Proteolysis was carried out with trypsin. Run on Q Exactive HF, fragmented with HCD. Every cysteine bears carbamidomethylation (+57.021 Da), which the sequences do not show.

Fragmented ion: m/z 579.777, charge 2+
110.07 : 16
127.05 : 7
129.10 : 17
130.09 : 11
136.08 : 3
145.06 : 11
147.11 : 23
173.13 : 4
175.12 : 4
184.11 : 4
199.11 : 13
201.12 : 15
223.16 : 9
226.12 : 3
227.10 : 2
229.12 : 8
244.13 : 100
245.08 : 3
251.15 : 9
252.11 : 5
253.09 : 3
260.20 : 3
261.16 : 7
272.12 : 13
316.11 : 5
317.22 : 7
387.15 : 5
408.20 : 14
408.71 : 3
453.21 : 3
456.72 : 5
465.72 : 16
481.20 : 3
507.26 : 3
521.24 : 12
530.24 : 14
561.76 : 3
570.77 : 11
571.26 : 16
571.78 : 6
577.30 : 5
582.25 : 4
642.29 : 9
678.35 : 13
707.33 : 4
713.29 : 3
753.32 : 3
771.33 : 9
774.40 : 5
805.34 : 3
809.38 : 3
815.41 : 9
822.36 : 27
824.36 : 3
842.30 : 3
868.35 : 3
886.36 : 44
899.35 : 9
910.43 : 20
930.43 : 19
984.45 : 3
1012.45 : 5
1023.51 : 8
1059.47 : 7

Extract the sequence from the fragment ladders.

Precursor: m/z 579.777; charge: 2+; neutral mass: 1157.539 Da.

Reading the y ions from the C-terminus, with water plus a proton (19.018) as the start:
y1 147.11: +128.09 = K
y2 260.20: +113.09 = L/I
y3 317.22: +57.02 = G
y5 577.30: +260.08 = perhaps E + M (order unknown)
y6 678.35: +101.05 = T
y7 815.41: +137.06 = H
y8 930.43: +115.02 = D
y9 1059.47: +129.04 = E
Between the last y ion and the whole peptide (MH+): 99.08 = V

b series from the N-terminal end, starting value H+ (1.007):
b2 229.12: +228.11 = perhaps D + L/I, or E + V, or M + P (order unknown)
b4 481.20: +252.08 = perhaps D + H (order unknown)
b5 582.25: +101.05 = T
b6 713.29: +131.04 = M
b(n) 899.35: +186.06 = perhaps W, or A + D, or E + G (order unknown)
b(n) 1012.45: +113.10 = L/I
Remaining mass between the last b ion and MH+ - H2O: 128.09 = K

Joining the ladders at b 713.29 and y 317.22: 129.04 = E

The matched sequence, VEDHTMEGLK, has a theoretical mass of 1157.539 Da. The steps do not tell L from I, so the letters chosen there are not shown by the ladders.

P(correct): 0.99
Fragment matches: 147.11 -> y1 +K; 260.20 -> y2 +L; 317.22 -> y3 +G; 577.30 -> y5 +ME; 678.35 -> y6 +T; 815.41 -> y7 +H; 930.43 -> y8 +D; 465.72 -> y8^2+; 1059.47 -> y9 +E; 530.24 -> y9^2+; 229.12 -> b2 +VE; 481.20 -> b4 +DH; 582.25 -> b5 +T; 713.29 -> b6 +M; 899.35 -> b8 +EG; 1012.45 -> b9 +L; 129.10 -> y1-18; 130.09 -> y1-17; 456.72 -> y8-18^2+; 521.24 -> y9-18^2+; 201.12 -> a2; 453.21 -> a4; 570.77 -> parent-18^2+; 571.26 -> parent-17^2+; 110.07 -> H immonium